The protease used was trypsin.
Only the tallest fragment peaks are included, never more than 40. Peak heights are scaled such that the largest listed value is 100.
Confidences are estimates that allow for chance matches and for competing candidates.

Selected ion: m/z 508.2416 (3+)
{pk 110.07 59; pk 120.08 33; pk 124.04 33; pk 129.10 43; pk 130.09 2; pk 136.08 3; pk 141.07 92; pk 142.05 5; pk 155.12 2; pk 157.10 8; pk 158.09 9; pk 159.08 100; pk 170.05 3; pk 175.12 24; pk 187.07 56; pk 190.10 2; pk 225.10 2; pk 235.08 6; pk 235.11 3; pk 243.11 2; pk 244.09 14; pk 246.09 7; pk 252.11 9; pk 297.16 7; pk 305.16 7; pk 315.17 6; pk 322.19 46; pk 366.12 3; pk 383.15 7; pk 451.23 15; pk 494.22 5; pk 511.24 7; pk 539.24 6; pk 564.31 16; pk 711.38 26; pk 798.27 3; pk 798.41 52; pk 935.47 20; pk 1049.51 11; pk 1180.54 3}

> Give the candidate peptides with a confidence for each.
GEGVMNHSFLEFR
Confidence in the match: secure

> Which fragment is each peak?
110.07 (imm H); 120.08 (imm F); 129.10 (internal GV-28); 157.10 (internal GV); 158.09 (y1-17); 159.08 (a2); 175.12 (y1); 187.07 (b2); 225.10 (internal HS); 235.11 (internal SF); 244.09 (b3); 246.09 (internal MN); 252.11 (internal NH); 305.16 (y2-17); 322.19 (y2); 383.15 (internal MNH); 451.23 (y3); 564.31 (y4); 711.38 (y5); 798.41 (y6); 935.47 (y7); 1049.51 (y8); 1180.54 (y9)